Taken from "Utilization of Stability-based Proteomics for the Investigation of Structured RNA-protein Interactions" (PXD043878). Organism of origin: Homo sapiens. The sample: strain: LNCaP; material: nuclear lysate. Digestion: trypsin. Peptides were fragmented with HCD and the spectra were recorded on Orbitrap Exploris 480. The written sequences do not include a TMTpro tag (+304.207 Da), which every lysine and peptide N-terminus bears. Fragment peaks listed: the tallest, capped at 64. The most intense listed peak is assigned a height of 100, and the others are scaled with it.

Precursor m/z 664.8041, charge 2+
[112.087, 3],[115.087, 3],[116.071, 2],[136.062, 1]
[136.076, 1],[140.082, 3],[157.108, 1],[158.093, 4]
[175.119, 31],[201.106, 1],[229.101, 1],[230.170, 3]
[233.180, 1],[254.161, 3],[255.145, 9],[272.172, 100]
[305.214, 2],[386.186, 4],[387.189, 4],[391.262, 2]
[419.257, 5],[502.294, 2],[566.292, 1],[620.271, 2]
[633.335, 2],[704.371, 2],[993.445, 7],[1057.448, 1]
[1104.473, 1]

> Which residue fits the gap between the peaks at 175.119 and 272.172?
Here the gap is 97.053, a match for proline (P) with its residue mass of 97.053.

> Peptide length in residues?
A total of 9 residues.

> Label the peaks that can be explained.
112.087 = imm. R-NH3; 157.108 = y1-H2O; 158.093 = y1-NH3; 175.119 = y1; 254.161 = y2-H2O; 255.145 = y2-NH3; 272.172 = y2; 305.214 = whole tag; 391.262 = a1; 419.257 = b1; 502.294 = b2-CH4SO; 566.292 = b2; 633.335 = b3-CH4SO; 704.371 = b4-CH4SO; 993.445 = b7-CH4SO; 1057.448 = b7

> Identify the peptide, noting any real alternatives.
NM[Oxidation]MAACDPR (strong, 95%); else NMM[Oxidation]AACDPR (very weak, 5%)

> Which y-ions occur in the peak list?
y1 and y2.

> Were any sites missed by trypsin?
None were missed.